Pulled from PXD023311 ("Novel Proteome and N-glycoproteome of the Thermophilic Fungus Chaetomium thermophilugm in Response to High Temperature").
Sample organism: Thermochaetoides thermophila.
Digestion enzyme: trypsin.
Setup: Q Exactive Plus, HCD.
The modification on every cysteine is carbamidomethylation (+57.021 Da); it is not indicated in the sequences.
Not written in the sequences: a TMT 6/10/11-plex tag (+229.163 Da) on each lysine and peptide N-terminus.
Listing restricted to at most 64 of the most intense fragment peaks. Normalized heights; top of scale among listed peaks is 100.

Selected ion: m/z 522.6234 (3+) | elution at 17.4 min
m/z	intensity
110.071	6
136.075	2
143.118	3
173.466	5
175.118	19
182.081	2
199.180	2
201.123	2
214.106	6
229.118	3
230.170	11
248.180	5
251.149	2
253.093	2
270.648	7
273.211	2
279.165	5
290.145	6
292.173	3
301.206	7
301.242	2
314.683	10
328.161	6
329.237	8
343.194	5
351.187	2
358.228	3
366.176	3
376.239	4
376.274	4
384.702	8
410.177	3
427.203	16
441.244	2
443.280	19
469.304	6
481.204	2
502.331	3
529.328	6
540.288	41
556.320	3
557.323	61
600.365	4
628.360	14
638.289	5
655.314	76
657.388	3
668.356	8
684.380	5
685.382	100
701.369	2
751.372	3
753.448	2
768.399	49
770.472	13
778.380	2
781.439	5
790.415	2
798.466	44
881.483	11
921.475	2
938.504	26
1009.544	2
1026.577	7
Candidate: VNNAGLIDLHDR, very strong, 99%
Mods: only the fixed ones
Chemical formula: C64[13C]4H113N20[15N]O21
Monoisotopic mass: 1564.8524 Da
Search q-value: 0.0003
Source protein: DUF676 domain-containing protein (CTHT_0042740, G0SAL8)
Taxon: Chaetomium thermophilum
Observed mass: 1564.848 Da
Ion assignments:
110.071	6	imm H
136.075	2	n/a
143.118	3	n/a
173.466	5	n/a
175.118	19	y(1)
182.081	2	n/a
199.180	2	n/a
201.123	2	int ID-CO
214.106	6	y(3)^2
229.118	3	int ID
230.170	11	whole tag
248.180	5	n/a
251.149	2	int LH
253.093	2	int HD
270.648	7	y(4)^2
273.211	2	n/a
279.165	5	n/a
290.145	6	y(2)
292.173	3	n/a
301.206	7	n/a
301.242	2	a(1)
314.683	10	n/a
328.161	6	y(5)^2
329.237	8	b(1)
343.194	5	n/a
351.187	2	n/a
358.228	3	n/a
366.176	3	int DLH
376.239	4	n/a
376.274	4	n/a
384.702	8	y(6)^2
410.177	3	y(3)-NH3
427.203	16	y(3)
441.244	2	y(7)^2
443.280	19	b(2)
469.304	6	n/a
481.204	2	int DLHD
502.331	3	n/a
529.328	6	a(3)
540.288	41	y(4)
556.320	3	n/a
557.323	61	b(3)
600.365	4	a(4)
628.360	14	b(4)
638.289	5	y(5)-NH3
655.314	76	y(5)
657.388	3	a(5)
668.356	8	b(5)-NH3
684.380	5	n/a
685.382	100	b(5)
701.369	2	n/a
751.372	3	y(6)-NH3
753.448	2	n/a
768.399	49	y(6)
770.472	13	a(6)
778.380	2	n/a
781.439	5	b(6)-NH3
790.415	2	n/a
798.466	44	b(6)
881.483	11	y(7)
921.475	2	y(8)-NH3
938.504	26	y(8)
1009.544	2	y(9)
1026.577	7	b(8)